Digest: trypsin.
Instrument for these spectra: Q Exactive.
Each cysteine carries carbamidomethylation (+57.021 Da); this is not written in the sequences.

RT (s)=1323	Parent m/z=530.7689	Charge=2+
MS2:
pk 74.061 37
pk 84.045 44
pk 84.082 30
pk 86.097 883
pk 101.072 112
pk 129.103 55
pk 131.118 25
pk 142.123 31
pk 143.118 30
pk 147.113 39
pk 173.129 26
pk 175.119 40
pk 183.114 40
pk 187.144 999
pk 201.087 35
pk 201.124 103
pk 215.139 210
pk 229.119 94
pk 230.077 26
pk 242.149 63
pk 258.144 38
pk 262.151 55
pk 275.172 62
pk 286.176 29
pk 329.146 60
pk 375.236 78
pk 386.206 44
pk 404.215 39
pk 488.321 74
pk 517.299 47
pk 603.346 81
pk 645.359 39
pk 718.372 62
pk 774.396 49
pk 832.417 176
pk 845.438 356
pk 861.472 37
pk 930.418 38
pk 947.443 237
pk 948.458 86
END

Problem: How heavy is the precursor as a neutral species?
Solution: 1059.523 Da; that is (m/z − 1.00728) times 2.

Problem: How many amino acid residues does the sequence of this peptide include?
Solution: Peptide length = 9 residues.

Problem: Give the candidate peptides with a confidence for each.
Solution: IDNDDIISR
Reliability: confident, 99%

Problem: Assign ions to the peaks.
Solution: immonium L/I at 86.10; y1 at 175.12; a2 at 201.12; b2 at 229.12; int DN at 230.08; y2 at 262.15; y3 at 375.24; y4 at 488.32; y5 at 603.35; y6 at 718.37; y7 at 832.42; y8-NH3 at 930.42; y8 at 947.44; y8 iso1 at 948.46

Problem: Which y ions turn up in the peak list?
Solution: y1, y2, y3, y4, y5, y6, y7 and y8.

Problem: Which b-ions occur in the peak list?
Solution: b2.

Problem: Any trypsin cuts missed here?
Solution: Missed sites: 0.